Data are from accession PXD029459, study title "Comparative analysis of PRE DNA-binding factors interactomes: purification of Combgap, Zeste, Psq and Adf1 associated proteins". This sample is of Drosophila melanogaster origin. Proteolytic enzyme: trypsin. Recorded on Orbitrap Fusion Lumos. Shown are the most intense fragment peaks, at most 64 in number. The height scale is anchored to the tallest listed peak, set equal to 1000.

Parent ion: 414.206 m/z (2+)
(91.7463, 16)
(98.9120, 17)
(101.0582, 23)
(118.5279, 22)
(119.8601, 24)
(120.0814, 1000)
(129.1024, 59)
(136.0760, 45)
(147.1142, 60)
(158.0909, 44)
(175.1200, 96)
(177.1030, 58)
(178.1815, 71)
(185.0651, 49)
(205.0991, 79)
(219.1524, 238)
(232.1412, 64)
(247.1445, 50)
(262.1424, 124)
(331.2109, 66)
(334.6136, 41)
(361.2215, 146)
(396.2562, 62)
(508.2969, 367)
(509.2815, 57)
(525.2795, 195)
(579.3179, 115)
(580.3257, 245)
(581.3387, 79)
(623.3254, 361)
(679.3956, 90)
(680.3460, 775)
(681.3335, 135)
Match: FGDFSVR [confident, 99%]
Modified residues: none
Formula: C38H54N10O11
Monoisotopic mass: 826.3974 Da
Share of listed intensity explained: 60%
From protein: RNA-binding protein spenito (nito, Q7KMJ6)
Protein positions: 126-132
Taxon: Drosophila melanogaster
Precursor neutral mass: 826.397 Da
Matched peaks: y1 +R 175.1200 | y3 +SV 361.2215 | y4 +F 508.2969 | y5 +D 623.3254 | y6 +G 680.3460 | b2 +FG 205.0991 | y1-NH3 158.0909 | a2 177.1030 | immonium F 120.0814